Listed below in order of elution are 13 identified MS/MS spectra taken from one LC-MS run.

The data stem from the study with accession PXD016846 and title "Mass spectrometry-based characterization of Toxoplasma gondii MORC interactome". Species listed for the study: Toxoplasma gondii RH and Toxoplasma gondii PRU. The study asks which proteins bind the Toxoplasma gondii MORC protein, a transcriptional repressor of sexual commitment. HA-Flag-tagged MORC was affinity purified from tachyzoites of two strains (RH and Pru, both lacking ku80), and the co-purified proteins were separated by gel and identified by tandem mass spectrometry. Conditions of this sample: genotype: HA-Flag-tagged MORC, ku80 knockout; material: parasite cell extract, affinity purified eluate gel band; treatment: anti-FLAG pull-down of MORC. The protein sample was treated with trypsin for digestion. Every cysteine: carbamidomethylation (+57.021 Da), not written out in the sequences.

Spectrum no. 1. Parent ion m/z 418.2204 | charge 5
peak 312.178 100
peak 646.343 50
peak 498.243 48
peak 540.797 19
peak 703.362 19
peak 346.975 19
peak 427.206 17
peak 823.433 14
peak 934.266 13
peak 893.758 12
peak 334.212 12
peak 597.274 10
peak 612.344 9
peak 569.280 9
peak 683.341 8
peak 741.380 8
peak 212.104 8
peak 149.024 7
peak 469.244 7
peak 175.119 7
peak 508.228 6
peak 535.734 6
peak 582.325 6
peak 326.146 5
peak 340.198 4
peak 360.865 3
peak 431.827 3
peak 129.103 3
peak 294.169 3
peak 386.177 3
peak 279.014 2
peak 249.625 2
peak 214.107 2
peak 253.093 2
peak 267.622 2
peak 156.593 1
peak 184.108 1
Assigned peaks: 175.119 y1 +R; 312.178 y2 +H; 156.593 y2++; 427.206 y3 +D; 214.107 y3++; 498.243 y4 +A; 249.625 y4++; 569.280 y5 +A; 582.325 b5; 294.169 y2-H2O; 184.108 internal PN-CO; 212.104 internal PN; 253.093 internal DH; 326.146 internal PNN; 340.198 internal PNK; 386.177 internal NRD; 469.244 internal PNKE
Peptide call: LPNKELINRDPNNAADHR
Probability: 90%
Chemical formula: C87H143N31O29 | Bonds covered: 6 of 17 | Source protein: Corepressor complex CRC230 (BN1205_106750, A0A0F7V117) | Taxon: Toxoplasma gondii | Measured neutral mass: 2086.066 Da | Order not fixed by the main ion series: L1-E5, L6-N13

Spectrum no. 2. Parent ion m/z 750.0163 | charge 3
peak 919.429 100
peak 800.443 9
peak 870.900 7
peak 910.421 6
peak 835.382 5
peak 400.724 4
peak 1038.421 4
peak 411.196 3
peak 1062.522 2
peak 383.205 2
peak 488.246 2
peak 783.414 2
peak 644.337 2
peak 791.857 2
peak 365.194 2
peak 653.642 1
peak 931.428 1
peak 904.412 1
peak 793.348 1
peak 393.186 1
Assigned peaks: 488.246 y4; 644.337 y5 +R; 800.443 y7 +GV; 400.724 y7++; 791.857 y14++; 835.382 y15++ +S; 870.900 y16++ +A; 919.429 y17++ +P; 411.196 b4; 783.414 y7-NH3; 910.421 y17-H2O++; 393.186 b4-H2O; 383.205 a4
Peptide call: ATTHPASSSVACYDGVRPSER
Probability: 90%
Chemical formula: C92H146N30O34S | Bonds covered: 7 of 20 | Source protein: Uncharacterized protein (BN1205_003070, B6KH95) | Taxon: Toxoplasma gondii | Measured neutral mass: 2247.027 Da | Order not fixed by the main ion series: A1-H4, S8-D14, G15-V16, P18-R21

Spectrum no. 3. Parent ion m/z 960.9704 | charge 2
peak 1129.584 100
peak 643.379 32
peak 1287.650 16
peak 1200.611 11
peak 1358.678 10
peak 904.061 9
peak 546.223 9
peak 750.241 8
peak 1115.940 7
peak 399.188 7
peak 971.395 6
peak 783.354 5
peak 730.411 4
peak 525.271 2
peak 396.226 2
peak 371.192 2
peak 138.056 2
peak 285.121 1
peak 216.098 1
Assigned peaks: 643.379 y6; 730.411 y7 +S; 1129.584 y11; 1200.611 y12 +A; 1287.650 y13 +S; 1358.678 y14 +A; 216.098 b2 +QS; 285.121 b3-H2O; 399.188 b4-NH3; 546.223 b5-NH3; 396.226 internal PQAV
Peptide call: QSSLM(+15.99)ASAPSSQSPQAVTK
Probability: 90%
Chemical formula: C78H133N23O31S | Bonds covered: 7 of 18 | Source protein: AP complex subunit beta (BN1205_090420, B9QK09) | Taxon: Toxoplasma gondii | Measured neutral mass: 1919.926 Da | Order not fixed by the main ion series: Q1-S2, S3-M5, P9-Q12, P14-K19

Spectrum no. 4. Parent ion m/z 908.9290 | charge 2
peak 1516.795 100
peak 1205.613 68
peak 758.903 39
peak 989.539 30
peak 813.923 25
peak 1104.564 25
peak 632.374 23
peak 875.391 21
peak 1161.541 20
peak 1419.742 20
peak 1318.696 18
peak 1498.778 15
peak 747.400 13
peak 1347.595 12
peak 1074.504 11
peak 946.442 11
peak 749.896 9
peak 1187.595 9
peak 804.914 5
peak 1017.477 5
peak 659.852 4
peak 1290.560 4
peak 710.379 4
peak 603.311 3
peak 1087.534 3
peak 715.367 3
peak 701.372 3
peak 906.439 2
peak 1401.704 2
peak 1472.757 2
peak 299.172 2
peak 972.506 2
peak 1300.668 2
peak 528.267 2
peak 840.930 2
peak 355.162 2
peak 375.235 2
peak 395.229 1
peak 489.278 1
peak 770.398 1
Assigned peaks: 489.278 y5; 875.391 y8 +PCE; 946.442 y9 +A; 1017.477 y10 +A; 1074.504 y11 +G; 1161.541 y12 +S; 1290.560 y13 +E; 1347.595 y14 +G
Peptide call: STLPAGESGAAPCEGVGTR
Probability: 90%
Chemical formula: C73H121N23O29S | Bonds covered: 8 of 18 | Measured neutral mass: 1815.843 Da | Order not fixed by the main ion series: S1-A5, P12-E14, G15-R19

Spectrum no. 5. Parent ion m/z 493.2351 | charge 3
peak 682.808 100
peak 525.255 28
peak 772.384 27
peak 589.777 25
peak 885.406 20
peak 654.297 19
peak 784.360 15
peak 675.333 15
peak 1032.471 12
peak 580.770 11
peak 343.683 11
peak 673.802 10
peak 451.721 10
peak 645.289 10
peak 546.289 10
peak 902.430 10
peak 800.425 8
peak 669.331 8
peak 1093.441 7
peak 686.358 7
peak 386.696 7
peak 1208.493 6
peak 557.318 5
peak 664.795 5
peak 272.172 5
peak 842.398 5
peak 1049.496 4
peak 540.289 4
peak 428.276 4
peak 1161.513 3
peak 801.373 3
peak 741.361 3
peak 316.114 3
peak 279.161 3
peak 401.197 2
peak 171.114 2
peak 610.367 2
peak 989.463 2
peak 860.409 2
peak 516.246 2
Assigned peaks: 272.172 y2 +PR; 428.276 y3 +R; 557.318 y4 +E; 279.161 y4++; 686.358 y5 +E; 343.683 y5++; 401.197 y6++ +D; 902.430 y7 +T; 451.721 y7++; 1049.496 y8 +F; 525.255 y8++; 589.777 y9++ +E; 654.297 y10++ +E; 682.808 y11++ +G; 171.114 b2 +LG; 540.289 y4-NH3; 669.331 y5-NH3; 784.360 y6-NH3; 885.406 y7-NH3; 1032.471 y8-NH3; 516.246 y8-H2O++; 1161.513 y9-NH3; 580.770 y9-H2O++; 645.289 y10-H2O++; 673.802 y11-H2O++; 316.114 internal GEE
Peptide call: LGEEFTDEERPR
Probability: 99%
Chemical formula: C62H96N18O24 | Bonds covered: 10 of 11 | Source protein: Corepressor complex CRC230 (BN1205_106750, A0A0F7V117) | Taxon: Toxoplasma gondii | Measured neutral mass: 1476.683 Da | Order not fixed by the main ion series: P11-R12

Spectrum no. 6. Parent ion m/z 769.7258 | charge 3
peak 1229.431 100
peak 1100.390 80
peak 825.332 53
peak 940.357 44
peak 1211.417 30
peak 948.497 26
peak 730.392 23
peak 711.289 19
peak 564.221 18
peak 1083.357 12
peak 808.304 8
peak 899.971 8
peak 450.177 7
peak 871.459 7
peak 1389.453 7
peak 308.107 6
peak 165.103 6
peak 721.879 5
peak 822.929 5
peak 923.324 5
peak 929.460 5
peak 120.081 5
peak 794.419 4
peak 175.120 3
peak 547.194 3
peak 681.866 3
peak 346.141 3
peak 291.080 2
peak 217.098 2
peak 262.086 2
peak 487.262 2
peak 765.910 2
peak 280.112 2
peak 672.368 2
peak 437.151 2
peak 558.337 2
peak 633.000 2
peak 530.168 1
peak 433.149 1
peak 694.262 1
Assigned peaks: 175.120 y1 +R; 681.866 y13++; 730.392 y14++ +P; 765.910 y15++ +A; 794.419 y16++ +G; 822.929 y17++ +G; 871.459 y18++ +P; 899.971 y19++ +G; 948.497 y20++ +P; 721.879 y14-NH3++
Peptide call: DAPGAPGPGGAPPQEGAAPRPLGNR
Probability: 90%
Chemical formula: C98H155N33O32 | Bonds covered: 9 of 24 | Source protein: Uncharacterized protein (BN1205_031710, B9QND3) | Taxon: Toxoplasma gondii | Measured neutral mass: 2306.156 Da | Order not fixed by the main ion series: D1-A5, P13-N24

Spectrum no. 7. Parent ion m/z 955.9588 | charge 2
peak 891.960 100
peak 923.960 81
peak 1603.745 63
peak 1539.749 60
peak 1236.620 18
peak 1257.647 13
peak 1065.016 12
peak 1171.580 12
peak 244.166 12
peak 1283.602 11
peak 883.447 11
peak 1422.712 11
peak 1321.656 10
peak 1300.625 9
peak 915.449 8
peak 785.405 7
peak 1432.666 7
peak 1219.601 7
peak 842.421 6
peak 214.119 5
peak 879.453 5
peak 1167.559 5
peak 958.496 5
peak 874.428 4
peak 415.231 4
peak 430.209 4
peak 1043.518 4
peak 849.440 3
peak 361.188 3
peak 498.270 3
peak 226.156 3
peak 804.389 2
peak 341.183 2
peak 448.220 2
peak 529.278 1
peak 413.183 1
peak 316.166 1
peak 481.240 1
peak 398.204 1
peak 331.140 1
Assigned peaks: 244.166 y2 +PK; 415.231 y4 +GN; 214.119 b2 +VN; 361.188 b3 +F; 448.220 b4 +S; 804.389 b7 +VEQ; 226.156 y2-H2O; 341.183 y3-NH3; 398.204 y4-NH3; 498.270 y5-CH4SO; 430.209 b4-H2O; 529.278 b5-H2O; 923.960 parent-CH4SO++
Peptide call: VNFSVEQM(+15.99)REIM(+15.99)GNPK
Probability: 90%
Chemical formula: C80H131N23O27S2 | Bonds covered: 6 of 15 | Source protein: Elongation factor 2, putative (BN1205_043820, B6KID3) | Taxon: Toxoplasma gondii | Measured neutral mass: 1909.903 Da | Order not fixed by the main ion series: V1-N2, V5-Q7, M8-M12, G13-N14, P15-K16

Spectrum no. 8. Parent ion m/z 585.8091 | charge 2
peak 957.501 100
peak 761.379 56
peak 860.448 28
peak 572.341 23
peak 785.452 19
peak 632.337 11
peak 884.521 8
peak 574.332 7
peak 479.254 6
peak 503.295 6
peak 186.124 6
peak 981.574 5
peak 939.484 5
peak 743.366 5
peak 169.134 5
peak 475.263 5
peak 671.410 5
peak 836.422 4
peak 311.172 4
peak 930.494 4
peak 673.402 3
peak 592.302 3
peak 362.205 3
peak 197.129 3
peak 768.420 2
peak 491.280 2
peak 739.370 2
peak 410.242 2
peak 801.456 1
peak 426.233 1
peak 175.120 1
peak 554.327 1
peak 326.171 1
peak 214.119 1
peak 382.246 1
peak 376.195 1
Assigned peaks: 175.120 y1 +R; 503.295 y4 +SLQ; 632.337 y5 +E; 761.379 y6 +E; 860.448 y7 +V; 957.501 y8 +P; 479.254 y8++; 214.119 b2 +NV; 311.172 b3 +P; 410.242 b4 +V; 743.366 y6-H2O; 939.484 y8-H2O; 186.124 a2; 382.246 a4; 169.134 internal VP-CO; 197.129 internal VP; 326.171 internal PVE
Peptide call: NVPVEESLQR
Probability: 99%
Chemical formula: C49H83N15O18 | Bonds covered: 6 of 9 | Measured neutral mass: 1169.604 Da | Order not fixed by the main ion series: N1-V2, S7-Q9
Looks chimeric with: STPVNVPISQK/2 at m/z 585.33, with 362.205 y3; 572.341 y5; 671.410 y6; 785.452 y7; 884.521 y8; 981.574 y9

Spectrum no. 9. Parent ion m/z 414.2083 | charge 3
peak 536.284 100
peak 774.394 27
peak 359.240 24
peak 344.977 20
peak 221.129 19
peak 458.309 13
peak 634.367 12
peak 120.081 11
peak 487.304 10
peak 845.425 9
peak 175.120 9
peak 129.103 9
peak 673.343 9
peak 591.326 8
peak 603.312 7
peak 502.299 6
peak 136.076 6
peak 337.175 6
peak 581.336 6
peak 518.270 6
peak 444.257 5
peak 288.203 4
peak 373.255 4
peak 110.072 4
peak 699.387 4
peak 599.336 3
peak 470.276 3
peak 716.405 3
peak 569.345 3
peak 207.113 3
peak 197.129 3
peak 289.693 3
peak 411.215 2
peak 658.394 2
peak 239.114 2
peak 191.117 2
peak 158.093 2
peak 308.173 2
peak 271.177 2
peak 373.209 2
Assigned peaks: 175.120 y1 +R; 536.284 y4 +PTY; 673.343 y5 +H; 337.175 y5++; 774.394 y6 +T; 845.425 y7 +A; 158.093 y1-NH3; 518.270 y4-H2O; 221.129 a2; 239.114 internal TH; 110.072 immonium H; 120.081 immonium F; 136.076 immonium Y
Peptide call: TFFATHPTYR
Probability: 99%
Chemical formula: C59H81N15O15 | Bonds covered: 5 of 9 | Source protein: Dynamin-like protein, putative (BN1205_058930, B9Q341) | Taxon: Toxoplasma gondii | Measured neutral mass: 1239.603 Da | Order not fixed by the main ion series: T1-F3, P7-Y9

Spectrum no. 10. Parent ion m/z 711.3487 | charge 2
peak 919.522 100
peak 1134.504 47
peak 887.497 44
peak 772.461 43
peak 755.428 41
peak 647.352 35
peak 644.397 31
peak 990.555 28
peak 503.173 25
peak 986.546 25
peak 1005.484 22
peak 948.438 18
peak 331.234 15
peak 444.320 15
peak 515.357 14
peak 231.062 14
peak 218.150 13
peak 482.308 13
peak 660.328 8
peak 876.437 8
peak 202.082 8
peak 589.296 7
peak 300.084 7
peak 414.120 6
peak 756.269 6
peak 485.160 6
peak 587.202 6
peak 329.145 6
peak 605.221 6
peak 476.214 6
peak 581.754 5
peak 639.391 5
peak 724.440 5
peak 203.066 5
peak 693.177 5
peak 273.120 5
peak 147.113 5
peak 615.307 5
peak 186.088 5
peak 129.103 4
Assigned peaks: 147.113 y1 +K; 218.150 y2 +A; 331.234 y3 +L; 444.320 y4 +L; 515.357 y5 +A; 644.397 y6 +E; 772.461 y7 +Q; 919.522 y8 +F; 990.555 y9 +A; 231.062 b2 +DD; 503.173 b5 +SNA; 129.103 y1-H2O; 755.428 y7-NH3; 300.084 b3-H2O; 485.160 b5-H2O; 203.066 a2; 186.088 internal NA; 202.082 internal SN; 273.120 internal SNA; 329.145 internal QEA; 476.214 internal AFQE
Peptide call: DDSNAFQEALLAK
Probability: 99%
Chemical formula: C61H96N16O23 | Bonds covered: 10 of 12 | Source protein: AP2 domain transcription factor AP2XI-4 (BN1205_100890, B6K9N0) | Taxon: Toxoplasma gondii | Measured neutral mass: 1420.683 Da | Order not fixed by the main ion series: S3-N4

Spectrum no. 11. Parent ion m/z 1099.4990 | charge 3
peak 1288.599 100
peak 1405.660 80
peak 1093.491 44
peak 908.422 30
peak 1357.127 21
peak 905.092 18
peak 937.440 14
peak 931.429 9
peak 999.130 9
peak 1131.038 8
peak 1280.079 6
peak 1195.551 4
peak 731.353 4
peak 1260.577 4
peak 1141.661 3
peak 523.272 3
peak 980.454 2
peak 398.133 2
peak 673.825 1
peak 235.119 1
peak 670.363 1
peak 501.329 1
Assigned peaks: 501.329 y4; 523.272 y10++; 673.825 y13++ +ATE; 1131.038 y21++; 1195.551 y22++ +E; 1288.599 y24++ +GE; 1357.127 y25++ +H; 1405.660 y26++ +P; 999.130 y29+++ +GGA; 670.363 y6-NH3; 1280.079 y24-NH3++; 398.133 b5-H2O; 1093.491 parent-H2O+++; 235.119 internal PH
Peptide call: EGDGGAPHGEETAEELLEEATEGTAEGEGIRR
Probability: 90%
Chemical formula: C133H210N40O58 | Bonds covered: 9 of 31 | Source protein: Uncharacterized protein (BN1205_031080, B9QN82) | Taxon: Toxoplasma gondii | Measured neutral mass: 3295.475 Da | Order not fixed by the main ion series: E1-D3, G4-A6, G9-E10, T12-E19, A20-E22, G23-E28, G29-R32

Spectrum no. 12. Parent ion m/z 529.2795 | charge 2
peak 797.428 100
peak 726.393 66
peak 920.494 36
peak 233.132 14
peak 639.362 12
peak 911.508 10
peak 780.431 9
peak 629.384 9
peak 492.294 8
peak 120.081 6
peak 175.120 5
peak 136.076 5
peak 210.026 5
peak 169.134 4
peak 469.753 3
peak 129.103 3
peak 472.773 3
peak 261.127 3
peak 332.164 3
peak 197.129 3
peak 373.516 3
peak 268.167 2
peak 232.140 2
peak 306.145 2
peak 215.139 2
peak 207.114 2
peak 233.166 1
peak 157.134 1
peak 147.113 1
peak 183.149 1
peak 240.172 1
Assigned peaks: 175.120 y1 +R; 232.140 y2 +G; 492.294 y4 +FL; 639.362 y5 +F; 726.393 y6 +S; 797.428 y7 +A; 261.127 b2 +M(+15.99)L; 332.164 b3 +A; 197.129 b2-CH4SO; 268.167 b3-CH4SO; 233.132 a2; 306.145 internal ASF; 120.081 immonium F
Peptide call: M(+15.99)LASFFLGR
Probability: 99%
Chemical formula: C49H76N12O12S | Bonds covered: 6 of 8 | Source protein: Cullin family protein (BN1205_083170, B9QE00) | Taxon: Toxoplasma gondii | Measured neutral mass: 1056.544 Da | Order not fixed by the main ion series: M1-L2, F6-L7

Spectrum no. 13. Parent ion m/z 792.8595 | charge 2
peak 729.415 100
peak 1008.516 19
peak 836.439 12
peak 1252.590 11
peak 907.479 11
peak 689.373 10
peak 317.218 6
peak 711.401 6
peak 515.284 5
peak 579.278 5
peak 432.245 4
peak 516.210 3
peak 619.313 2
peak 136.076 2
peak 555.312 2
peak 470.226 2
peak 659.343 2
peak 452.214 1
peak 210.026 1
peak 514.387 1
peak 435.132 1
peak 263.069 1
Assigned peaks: 689.373 y5; 836.439 y6 +F; 907.479 y7 +A; 1008.516 y8 +T; 1252.590 y10 +DE
Peptide call: GQM(+15.99)DETAFSQWLR
Probability: 90%
Chemical formula: C68H101N19O23S | Bonds covered: 5 of 12 | Source protein: Protein SEY1 homolog (BN1205_100080, A0A125YGV4) | Taxon: Toxoplasma gondii | Measured neutral mass: 1583.704 Da | Order not fixed by the main ion series: G1-M3, D4-E5, S9-R13